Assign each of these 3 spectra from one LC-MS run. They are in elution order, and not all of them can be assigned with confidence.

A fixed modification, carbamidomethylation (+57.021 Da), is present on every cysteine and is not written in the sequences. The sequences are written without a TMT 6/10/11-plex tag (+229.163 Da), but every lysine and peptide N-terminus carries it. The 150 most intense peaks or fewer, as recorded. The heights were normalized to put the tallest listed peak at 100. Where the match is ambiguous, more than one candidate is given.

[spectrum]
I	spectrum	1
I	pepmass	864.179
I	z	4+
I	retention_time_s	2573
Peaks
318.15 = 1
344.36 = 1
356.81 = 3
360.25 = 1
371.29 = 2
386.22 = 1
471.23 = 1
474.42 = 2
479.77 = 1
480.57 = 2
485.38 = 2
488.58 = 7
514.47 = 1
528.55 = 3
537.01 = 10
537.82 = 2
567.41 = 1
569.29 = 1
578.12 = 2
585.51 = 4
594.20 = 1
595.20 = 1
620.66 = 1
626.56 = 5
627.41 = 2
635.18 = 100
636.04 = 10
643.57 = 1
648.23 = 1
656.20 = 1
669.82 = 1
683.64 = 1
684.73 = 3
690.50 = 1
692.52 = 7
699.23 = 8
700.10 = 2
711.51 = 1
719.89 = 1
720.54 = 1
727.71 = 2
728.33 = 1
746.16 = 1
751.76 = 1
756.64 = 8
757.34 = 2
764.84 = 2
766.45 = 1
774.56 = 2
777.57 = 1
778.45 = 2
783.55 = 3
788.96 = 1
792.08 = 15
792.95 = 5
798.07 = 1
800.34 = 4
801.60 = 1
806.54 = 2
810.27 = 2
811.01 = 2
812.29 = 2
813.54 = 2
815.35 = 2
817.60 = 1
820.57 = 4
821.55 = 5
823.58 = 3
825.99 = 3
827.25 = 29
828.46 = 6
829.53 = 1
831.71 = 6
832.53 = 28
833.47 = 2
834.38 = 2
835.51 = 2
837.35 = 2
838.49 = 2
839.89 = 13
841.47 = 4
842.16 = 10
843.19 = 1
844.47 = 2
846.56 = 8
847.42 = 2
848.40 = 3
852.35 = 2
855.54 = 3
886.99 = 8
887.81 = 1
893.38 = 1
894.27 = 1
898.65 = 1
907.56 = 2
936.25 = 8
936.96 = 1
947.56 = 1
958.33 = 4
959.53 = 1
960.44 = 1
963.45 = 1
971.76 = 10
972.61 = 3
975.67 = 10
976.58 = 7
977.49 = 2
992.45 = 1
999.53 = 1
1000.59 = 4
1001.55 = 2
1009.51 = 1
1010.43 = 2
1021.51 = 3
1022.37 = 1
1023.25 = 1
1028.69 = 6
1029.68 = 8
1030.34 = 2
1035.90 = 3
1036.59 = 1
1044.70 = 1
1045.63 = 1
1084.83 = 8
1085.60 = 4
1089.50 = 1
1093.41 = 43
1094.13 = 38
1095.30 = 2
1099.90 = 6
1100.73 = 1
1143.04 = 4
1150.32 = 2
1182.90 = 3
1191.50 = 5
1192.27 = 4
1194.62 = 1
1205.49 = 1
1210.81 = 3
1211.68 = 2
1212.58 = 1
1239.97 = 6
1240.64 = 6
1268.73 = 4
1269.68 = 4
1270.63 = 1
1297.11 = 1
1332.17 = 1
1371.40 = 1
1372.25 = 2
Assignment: RPQYSNPPVQGEVMEGADN[+0.9840]QGAGEQGRPVR
Confidence: doubtful, 35%
Runners-up: RPQYSNPPVQGEVMEGADNQGAGEQ[+0.9840]GRPVR [doubtful, 25%]; RPQYSNPPVQGEVMEGADNQ[+0.9840]GAGEQGRPVR [doubtful, 15%]; RPQYSNPPVQ[+0.9840]GEVMEGADNQGAGEQGRPVR [doubtful, 10%]
Too few site-determining ions to place the modification firmly.
Labelled peaks (best match):
m/z 371.29: y3
m/z 886.99: y17^2+
m/z 936.25: y18^2+
m/z 1029.68: y20^2+
m/z 1143.04: y22^2+
m/z 827.25: y24^3+
m/z 975.67: b6
m/z 537.01: b7^2+
m/z 1268.73: b9
m/z 792.08: b12^2+
m/z 971.76: b15^2+
m/z 832.53: b13-H2O^2+
m/z 635.18: b9^2+ or y12^2+
m/z 1093.41: y21^2+ or b18^2+
m/z 976.58: b6 isotope

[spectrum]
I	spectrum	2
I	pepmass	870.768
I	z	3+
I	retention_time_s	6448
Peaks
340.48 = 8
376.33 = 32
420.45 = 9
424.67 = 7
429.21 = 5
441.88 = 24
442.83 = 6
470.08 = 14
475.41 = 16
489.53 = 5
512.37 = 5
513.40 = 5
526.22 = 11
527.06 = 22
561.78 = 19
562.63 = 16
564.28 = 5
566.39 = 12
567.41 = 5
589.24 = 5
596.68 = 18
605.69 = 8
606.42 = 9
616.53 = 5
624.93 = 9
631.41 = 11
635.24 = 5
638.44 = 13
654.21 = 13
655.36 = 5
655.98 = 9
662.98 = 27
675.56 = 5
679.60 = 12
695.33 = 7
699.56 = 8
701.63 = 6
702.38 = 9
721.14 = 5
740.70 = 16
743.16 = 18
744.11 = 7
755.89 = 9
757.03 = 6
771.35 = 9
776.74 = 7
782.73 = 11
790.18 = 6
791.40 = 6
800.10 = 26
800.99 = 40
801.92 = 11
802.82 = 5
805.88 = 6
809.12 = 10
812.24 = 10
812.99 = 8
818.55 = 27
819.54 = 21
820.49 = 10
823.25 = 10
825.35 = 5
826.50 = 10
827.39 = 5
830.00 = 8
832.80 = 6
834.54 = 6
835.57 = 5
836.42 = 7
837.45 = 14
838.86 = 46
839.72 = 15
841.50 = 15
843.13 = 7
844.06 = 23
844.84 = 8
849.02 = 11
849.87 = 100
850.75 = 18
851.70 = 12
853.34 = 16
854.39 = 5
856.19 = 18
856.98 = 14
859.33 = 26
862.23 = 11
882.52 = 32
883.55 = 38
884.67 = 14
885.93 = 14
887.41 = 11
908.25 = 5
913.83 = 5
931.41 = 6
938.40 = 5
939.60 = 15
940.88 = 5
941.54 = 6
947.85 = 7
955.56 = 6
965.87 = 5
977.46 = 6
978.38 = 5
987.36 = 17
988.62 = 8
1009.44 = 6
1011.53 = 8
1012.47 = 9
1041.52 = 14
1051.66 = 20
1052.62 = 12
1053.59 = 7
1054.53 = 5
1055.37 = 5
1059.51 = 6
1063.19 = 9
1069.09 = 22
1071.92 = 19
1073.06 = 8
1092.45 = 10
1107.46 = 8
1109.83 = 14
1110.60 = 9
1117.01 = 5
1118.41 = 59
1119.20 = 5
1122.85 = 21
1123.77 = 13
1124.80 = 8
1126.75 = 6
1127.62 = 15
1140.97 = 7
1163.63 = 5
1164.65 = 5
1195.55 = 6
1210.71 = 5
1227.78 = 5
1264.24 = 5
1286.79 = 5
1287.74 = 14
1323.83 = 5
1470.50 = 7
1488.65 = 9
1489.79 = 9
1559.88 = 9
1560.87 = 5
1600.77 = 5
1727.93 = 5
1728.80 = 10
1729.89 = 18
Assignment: QAHLCVLASN[+0.9840]CDEPM[+15.9949]YVK
Confidence: tentative, 55%
Runners-up: Q[+0.9840]AHLCVLASNCDEPM[+15.9949]YVK [doubtful, 25%]
Too few site-determining ions to place the modification firmly.
Labelled peaks (best match):
m/z 376.33: y1
m/z 475.41: y2
m/z 638.44: y3
m/z 882.52: y5
m/z 441.88: y5^2+
m/z 1011.53: y6
m/z 1126.75: y7
m/z 1286.79: y8
m/z 1488.65: y10
m/z 1559.88: y11
m/z 429.21: b2
m/z 566.39: b3
m/z 679.60: b4
m/z 340.48: b4^2+
m/z 420.45: b5^2+
m/z 470.08: b6^2+
m/z 1051.66: b7
m/z 1122.85: b8
m/z 561.78: b8^2+
m/z 662.98: b10^2+
m/z 743.16: b11^2+
m/z 1728.80: b13
m/z 987.36: b15^2+
m/z 1118.41: b17^2+
m/z 567.41: b3 isotope
m/z 1052.62: b7 isotope
m/z 1123.77: b8 isotope
m/z 1489.79: y10 isotope
m/z 1560.87: y11 isotope

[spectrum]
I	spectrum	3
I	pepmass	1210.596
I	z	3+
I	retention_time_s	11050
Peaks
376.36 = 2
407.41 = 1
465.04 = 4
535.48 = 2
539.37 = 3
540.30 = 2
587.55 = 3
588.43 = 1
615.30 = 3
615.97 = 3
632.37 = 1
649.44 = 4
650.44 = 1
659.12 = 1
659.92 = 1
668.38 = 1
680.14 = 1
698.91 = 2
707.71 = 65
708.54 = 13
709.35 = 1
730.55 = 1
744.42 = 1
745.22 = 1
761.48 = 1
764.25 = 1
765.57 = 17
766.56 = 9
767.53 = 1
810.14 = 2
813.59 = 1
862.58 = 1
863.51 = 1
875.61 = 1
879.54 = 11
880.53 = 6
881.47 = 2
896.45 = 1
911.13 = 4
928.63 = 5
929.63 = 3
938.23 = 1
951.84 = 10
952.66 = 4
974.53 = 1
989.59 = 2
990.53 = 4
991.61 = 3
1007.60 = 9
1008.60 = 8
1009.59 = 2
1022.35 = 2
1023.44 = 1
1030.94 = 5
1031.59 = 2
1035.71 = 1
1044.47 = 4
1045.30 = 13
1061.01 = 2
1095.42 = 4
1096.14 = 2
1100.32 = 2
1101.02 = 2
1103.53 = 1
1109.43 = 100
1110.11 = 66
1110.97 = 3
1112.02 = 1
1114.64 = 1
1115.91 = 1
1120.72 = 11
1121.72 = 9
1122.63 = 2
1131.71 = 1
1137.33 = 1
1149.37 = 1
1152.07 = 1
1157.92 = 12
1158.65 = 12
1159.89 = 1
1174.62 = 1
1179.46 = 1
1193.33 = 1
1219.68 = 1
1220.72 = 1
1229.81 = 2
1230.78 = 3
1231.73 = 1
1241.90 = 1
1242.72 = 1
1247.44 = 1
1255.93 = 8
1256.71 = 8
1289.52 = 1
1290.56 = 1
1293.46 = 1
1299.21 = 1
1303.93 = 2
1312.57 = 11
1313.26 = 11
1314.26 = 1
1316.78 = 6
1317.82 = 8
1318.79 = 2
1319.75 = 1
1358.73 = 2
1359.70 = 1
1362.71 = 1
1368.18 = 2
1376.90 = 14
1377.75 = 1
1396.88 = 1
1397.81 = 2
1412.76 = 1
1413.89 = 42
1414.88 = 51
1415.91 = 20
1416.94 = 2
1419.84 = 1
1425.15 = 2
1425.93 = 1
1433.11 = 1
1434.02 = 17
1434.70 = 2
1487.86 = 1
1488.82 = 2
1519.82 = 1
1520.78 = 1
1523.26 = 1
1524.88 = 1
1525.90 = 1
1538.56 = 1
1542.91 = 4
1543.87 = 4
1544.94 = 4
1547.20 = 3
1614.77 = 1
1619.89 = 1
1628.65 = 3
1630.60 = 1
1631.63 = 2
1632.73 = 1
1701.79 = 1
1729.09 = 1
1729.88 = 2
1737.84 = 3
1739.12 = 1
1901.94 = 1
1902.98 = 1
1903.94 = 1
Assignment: KPEDWDEEMD[-18.0106]GEWEPPVIQNPEYK
Confidence: leaning, 70%
Runners-up: KPEDWDEEMDGE[-18.0106]WEPPVIQNPEYK [doubtful, 15%]
Too few site-determining ions to place the modification firmly.
Labelled peaks (best match):
m/z 539.37: y2
m/z 765.57: y4
m/z 879.54: y5
m/z 1007.60: y6
m/z 1120.72: y7
m/z 1316.78: y9
m/z 1413.89: y10
m/z 707.71: y10^2+
m/z 1542.91: y11
m/z 587.55: b1
m/z 928.63: b4
m/z 465.04: b4^2+
m/z 1229.81: b6
m/z 951.84: b12^2+
m/z 1044.47: b13^2+
m/z 1109.43: b14^2+
m/z 1157.92: b15^2+
m/z 1255.93: b17^2+
m/z 1312.57: b18^2+
m/z 990.53: y6-NH3
m/z 588.43: b1 isotope
m/z 766.56: y4 isotope
m/z 880.53: y5 isotope
m/z 991.61: y6-NH3 isotope
m/z 1121.72: y7 isotope
m/z 1543.87: y11 isotope

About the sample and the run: The specimen is from Homo sapiens. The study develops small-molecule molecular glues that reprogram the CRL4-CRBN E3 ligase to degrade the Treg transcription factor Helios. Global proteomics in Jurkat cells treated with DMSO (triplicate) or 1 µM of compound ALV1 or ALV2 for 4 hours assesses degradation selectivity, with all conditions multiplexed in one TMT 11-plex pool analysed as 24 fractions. Sample conditions: run type: fraction series; strain: Jurkat; material: cells; health: T-cell acute lymphoblastic leukemia cell line; time: 4 hours; tmt channels: vehicle (DMSO) x3, ALV1 1 µM, ALV2 1 µM; fraction: 13. Proteins were digested with trypsin. Tandem mass spectra were obtained on Orbitrap Fusion Lumos by means of CID fragmentation. Low-resolution MS/MS; allow 0.5 m/z on fragment masses.